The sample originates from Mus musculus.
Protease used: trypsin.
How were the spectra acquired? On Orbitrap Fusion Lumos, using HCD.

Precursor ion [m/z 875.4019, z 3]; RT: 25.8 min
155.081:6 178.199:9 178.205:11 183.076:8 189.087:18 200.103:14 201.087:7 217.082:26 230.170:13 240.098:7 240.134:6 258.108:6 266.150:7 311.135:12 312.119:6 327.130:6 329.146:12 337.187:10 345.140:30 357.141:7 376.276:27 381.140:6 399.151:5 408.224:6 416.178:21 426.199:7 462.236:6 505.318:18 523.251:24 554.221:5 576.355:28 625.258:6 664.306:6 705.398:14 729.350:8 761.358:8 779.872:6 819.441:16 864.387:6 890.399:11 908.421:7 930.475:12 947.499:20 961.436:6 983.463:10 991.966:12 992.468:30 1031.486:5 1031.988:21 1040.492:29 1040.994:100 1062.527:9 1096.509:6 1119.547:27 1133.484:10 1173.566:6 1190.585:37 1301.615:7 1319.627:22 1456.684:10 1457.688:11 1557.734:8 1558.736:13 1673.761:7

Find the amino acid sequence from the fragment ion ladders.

Neutral mass 2623.184 Da (precursor m/z 875.4019, 3+).

From the C-terminus, the y series, with water plus one proton (19.018) as its origin:
y1 376.276: +357.258 = K(+229.16)
y2 505.318: +129.042 = E
y3 576.355: +71.037 = A
y4 705.398: +129.043 = E
y5 819.441: +114.043 = N
y6 947.499: +128.058 = Q
y7 1062.527: +115.028 = D
y8 1119.547: +57.020 = G
y9 1190.585: +71.038 = A
y10 1319.627: +129.042 = E
y11 1456.684: +137.057 = H
y12 1557.734: +101.050 = T
Final y -> MH+: 1066.46 = a gap that this step does not resolve

b series, read from the N-terminus, beginning at a proton (1.007):
b2 217.082: +216.075 = a mass that would fit D + T, or E + S
b3 345.140: +128.058 = Q
b4 416.178: +71.038 = A

Between the cleavages of b 416.178 and y 1557.734, by the precursor mass: 651.29 = a gap that this step does not resolve

From these steps alone: [216.075]QA[651.29]THEAGDQNEAEK[+229.1629].

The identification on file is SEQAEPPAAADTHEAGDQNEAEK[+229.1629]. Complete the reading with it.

SE weighs 216.075, for the gap of 216.075.
EPPAAAD weighs 651.286, for the gap of 651.29.
The whole peptide comes to 2623.184 Da, against 2623.184 measured.

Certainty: 0.99
Fragment matches:
* 183.076 = int. AE-H2O
* 189.087 = a2
* 200.103 = int. QA
* 201.087 = int. AE
* 217.082 = b2
* 230.170 = whole tag
* 240.098 = int. EQ-H2O
* 240.134 = int. PAA
* 258.108 = int. EQ
* 266.150 = int. PPA
* 311.135 = int. EQA-H2O
* 327.130 = b3-H2O
* 329.146 = int. EQA
* 337.187 = int. PPAA
* 345.140 = b3
* 376.276 = y1
* 399.151 = b4-NH3
* 408.224 = int. PPAAA
* 416.178 = b4
* 426.199 = int. QAEP
* 505.318 = y2
* 523.251 = y7-NH3²⁺
* 576.355 = y3
* 705.398 = y4
* 819.441 = y5
* 930.475 = y6-NH3
* 947.499 = y6
* 991.966 = y17²⁺
* 1031.486 = y18-H2O²⁺
* 1031.988 = y18-NH3²⁺
* 1040.492 = y18²⁺
* 1062.527 = y7
* 1096.509 = y19-NH3²⁺
* 1119.547 = y8
* 1173.566 = y9-NH3
* 1190.585 = y9
* 1301.615 = y10-H2O
* 1319.627 = y10
* 1456.684 = y11
* 1457.688 = y11 M+1
* 1557.734 = y12
* 1558.736 = y12 M+1